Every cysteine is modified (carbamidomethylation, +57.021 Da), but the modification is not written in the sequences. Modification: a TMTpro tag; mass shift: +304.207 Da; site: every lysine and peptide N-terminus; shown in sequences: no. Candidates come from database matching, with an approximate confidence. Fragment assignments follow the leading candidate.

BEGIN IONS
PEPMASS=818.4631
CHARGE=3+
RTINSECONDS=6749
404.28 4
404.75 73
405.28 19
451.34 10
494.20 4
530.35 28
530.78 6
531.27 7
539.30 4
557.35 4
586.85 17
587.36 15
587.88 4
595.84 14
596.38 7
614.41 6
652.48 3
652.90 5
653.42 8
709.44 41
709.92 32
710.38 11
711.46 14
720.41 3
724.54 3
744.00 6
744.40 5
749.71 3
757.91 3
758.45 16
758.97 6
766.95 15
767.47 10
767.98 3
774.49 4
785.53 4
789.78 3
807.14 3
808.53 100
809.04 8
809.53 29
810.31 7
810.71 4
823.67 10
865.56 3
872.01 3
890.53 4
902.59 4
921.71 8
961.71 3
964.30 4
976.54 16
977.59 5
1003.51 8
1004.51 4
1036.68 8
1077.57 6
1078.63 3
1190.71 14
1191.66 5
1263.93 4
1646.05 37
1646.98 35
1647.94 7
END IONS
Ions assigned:
| m/z | ion |
|---|---|
| 451.34 | y1 +K |
| 614.41 | y2 +Y |
| 711.46 | y3 +P |
| 808.53 | y4 +P |
| 404.75 | y4(2+) |
| 921.71 | y5 +L |
| 1036.68 | y6 +D |
| 530.35 | b3 +GPA |
| 976.54 | b6 +PWY |
| 1077.57 | b7 +T |
| 1190.71 | b8 +I |
| 595.84 | b8(2+) |
| 652.90 | b9(2+) +N |
| 709.44 | b10(2+) +L |
| 766.95 | b11(2+) +D |
| 1646.05 | b12 +L |
| 823.67 | b12(2+) |
| 872.01 | b13(2+) +P |
| 586.85 | b8-18(2+) |
| 757.91 | b11-18(2+) |
| 785.53 | a5 |
| 977.59 | b6 13C |
| 1078.63 | b7 13C |
| 1191.66 | b8 13C |
| 1646.98 | b12 13C |
ID: GPAPWYTINLDLPPYK (very strong)
Mods: only the fixed ones
Precursor error: +0.9 ppm
Bond coverage: 11 of 15
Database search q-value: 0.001
Protein match: Acid ceramidase (ASAH1, F6S5E6)
Location: 61-76
Species: Macaca mulatta
Observed mass: 2452.367 Da
Stretches of unproven order: G1-A3, P4-Y6

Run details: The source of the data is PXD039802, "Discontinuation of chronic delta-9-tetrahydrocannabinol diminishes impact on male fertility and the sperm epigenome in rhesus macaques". The sample was obtained from Macaca mulatta. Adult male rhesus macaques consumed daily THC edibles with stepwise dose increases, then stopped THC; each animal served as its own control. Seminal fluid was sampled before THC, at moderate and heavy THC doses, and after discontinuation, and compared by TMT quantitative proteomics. The digest was prepared with trypsin. Source instrument: Orbitrap Fusion. Fragment masses are of low resolution, good to about 0.5 m/z.